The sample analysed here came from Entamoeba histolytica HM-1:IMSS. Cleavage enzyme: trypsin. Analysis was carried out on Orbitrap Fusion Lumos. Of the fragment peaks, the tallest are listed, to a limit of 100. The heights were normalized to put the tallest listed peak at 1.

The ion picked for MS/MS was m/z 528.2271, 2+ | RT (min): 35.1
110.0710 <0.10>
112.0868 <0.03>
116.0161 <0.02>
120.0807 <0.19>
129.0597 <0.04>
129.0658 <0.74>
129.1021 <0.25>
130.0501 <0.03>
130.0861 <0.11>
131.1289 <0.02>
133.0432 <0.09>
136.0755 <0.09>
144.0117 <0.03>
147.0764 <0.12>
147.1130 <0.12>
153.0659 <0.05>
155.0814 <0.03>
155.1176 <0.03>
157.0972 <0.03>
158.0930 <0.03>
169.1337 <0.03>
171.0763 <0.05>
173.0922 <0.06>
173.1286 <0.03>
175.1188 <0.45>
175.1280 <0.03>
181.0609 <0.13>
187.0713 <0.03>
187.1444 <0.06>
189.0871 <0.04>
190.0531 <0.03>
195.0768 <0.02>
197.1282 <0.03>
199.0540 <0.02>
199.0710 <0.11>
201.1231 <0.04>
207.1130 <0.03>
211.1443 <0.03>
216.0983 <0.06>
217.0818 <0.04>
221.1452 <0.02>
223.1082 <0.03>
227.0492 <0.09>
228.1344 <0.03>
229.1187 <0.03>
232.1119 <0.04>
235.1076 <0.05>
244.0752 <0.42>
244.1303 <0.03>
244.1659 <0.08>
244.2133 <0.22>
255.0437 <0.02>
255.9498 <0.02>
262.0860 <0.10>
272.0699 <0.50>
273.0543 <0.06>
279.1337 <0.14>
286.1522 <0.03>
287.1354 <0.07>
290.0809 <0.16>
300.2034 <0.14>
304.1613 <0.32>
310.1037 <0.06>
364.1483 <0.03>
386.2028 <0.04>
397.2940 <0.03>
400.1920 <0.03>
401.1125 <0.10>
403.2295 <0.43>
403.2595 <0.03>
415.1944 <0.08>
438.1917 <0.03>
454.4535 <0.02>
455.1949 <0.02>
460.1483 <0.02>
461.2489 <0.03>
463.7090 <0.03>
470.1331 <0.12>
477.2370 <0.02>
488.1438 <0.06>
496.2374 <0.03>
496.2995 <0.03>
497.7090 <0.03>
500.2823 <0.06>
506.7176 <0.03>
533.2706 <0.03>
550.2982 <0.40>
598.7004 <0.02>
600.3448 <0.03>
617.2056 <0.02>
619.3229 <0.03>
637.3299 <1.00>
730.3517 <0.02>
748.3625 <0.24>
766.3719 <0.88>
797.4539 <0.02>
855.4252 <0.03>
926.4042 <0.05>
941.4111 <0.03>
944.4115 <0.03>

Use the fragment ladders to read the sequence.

The 2+ precursor ion, m/z 528.2271, has neutral mass 1054.440 Da.

y series read C-terminus first; origin at water plus a proton (19.018):
y1 175.1188: +156.1010 = R
y2 304.1613: +129.0425 = E
y3 403.2295: +99.0682 = V
y4 550.2982: +147.0687 = F
y5 637.3299: +87.0317 = S
y6 766.3719: +129.0420 = E
y7 926.4042: +160.0323 = C(+57.02)
Whole peptide (MH+) minus the last y ion: 129.04 = E

Peptide matched to the spectrum: EC[Carbamidomethyl]ESFVER, computed mass 1054.439 Da.

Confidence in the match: confident
Fragment matches: y5+ = 637.3299, y6+ = 766.3719, b2-H2O+ = 272.0699, y1+ = 175.1188, y3+ = 403.2295, y4+ = 550.2982, y2+ = 304.1613, y6-H2O+ = 748.3625, imm(F) = 120.0807, b2+ = 290.0809, internal-ES-H2O = 199.0710, b3-H2O+ = 401.1125, a2+ = 262.0860, imm(C(cam)) = 133.0432, y2-NH3+ = 287.1354, b4-H2O+ = 488.1438, internal-SF = 235.1076, y7+ = 926.4042, internal-ES = 217.0818, y3-NH3+ = 386.2028, internal-VE-CO = 201.1231, internal-ES-CO = 189.0871, internal-VE = 229.1187, internal-SF-CO = 207.1130, internal-ESF = 364.1483, y4-NH3+ = 533.2706, y1-NH3+ = 158.0930, y5-H2O+ = 619.3229, imm(R-NH3) = 112.0868, y2-H2O+ = 286.1522, y7++ = 463.7090, y7-NH3++ = 455.1949